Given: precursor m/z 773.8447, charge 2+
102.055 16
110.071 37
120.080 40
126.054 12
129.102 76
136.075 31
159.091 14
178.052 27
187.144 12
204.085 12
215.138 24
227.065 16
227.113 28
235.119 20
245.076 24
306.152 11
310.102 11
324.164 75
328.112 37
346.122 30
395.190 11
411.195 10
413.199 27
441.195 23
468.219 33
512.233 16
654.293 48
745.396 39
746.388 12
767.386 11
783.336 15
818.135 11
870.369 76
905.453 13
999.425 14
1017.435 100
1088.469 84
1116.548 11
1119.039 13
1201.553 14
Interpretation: EDTLAFSEWGSPHA
Est. probability: 99%
Precursor mass error: +0.8 ppm | Explained intensity: 72% | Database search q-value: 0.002 | Protein: Pancreatic polypeptide prohormone (PPY, P01298) | Taxon: Homo sapiens | Precursor neutral mass: 1545.675 Da | Stretches of unproven order: E1-D2, H13-A14
Ions assigned:
* 102.055 = a1
* 110.071 = H immonium
* 120.080 = F immonium
* 159.091 = W immonium
* 187.144 = internal TL-CO
* 215.138 = internal TL
* 227.065 = b2-H2O
* 227.113 = y2
* 235.119 = internal PH
* 245.076 = b2
* 306.152 = y3-H2O
* 324.164 = y3
* 328.112 = b3-H2O
* 346.122 = b3
* 411.195 = y4
* 441.195 = b4-H2O
* 468.219 = y5
* 512.233 = b5-H2O
* 654.293 = y6
* 783.336 = y7
* 870.369 = y8
* 999.425 = y9-H2O
* 1017.435 = y9
* 1088.469 = y10
* 1201.553 = y11

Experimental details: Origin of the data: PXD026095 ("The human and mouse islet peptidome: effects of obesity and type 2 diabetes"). Species in the dataset: Homo sapiens and Mus musculus. The workflow contained no protease digestion step. The peptides were measured on Q Exactive.